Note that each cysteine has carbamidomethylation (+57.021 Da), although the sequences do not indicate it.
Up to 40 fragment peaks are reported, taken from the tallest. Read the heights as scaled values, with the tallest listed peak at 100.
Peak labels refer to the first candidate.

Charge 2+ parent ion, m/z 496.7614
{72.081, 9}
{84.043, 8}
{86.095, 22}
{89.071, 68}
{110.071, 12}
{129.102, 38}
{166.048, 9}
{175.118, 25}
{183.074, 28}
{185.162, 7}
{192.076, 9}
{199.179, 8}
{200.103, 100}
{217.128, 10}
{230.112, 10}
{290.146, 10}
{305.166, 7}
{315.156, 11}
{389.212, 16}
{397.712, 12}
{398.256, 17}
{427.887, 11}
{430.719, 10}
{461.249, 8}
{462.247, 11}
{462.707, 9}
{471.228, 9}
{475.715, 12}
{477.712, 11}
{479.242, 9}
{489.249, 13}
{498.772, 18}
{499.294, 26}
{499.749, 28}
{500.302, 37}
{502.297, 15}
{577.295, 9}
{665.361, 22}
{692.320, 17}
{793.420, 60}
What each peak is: 175.118: y1 +R; 290.146: y2 +D; 389.212: y3 +V; 502.297: y4 +I; 665.361: y5 +Y; 793.420: y6 +Q; 200.103: b2 +AQ; 183.074: b2-17; 72.081: immonium V; 86.095: immonium L/I
Call: AQQYIVDR
Estimated confidence: confident, 99%
PTMs: none | Chemical formula: C43H69N13O14 | Calculated monoisotopic mass: 991.5087 Da | Error: -0.4 ppm | Bond coverage: 6 of 7 | Protein: DNA-directed RNA polymerase subunit beta (rpoB, A0A7L9GI79) | Residues: 1031-1038 | Order not shown by the fragments: A1-Q2

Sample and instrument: The specimen is from Pseudomonas taiwanensis. The study tests whether the three respiratory-chain NADH dehydrogenases of the obligate aerobe Pseudomonas taiwanensis are essential, and how knocking out their genes affects physiology and metabolism. Proteomes of wild type and knockout strains were sampled at early, mid and late exponential growth. The sample: strain: VLB120; material: cells. Enzyme used for proteolysis: trypsin. Tandem mass spectra were obtained on 6550 iFunnel Q-TOF LC/MS.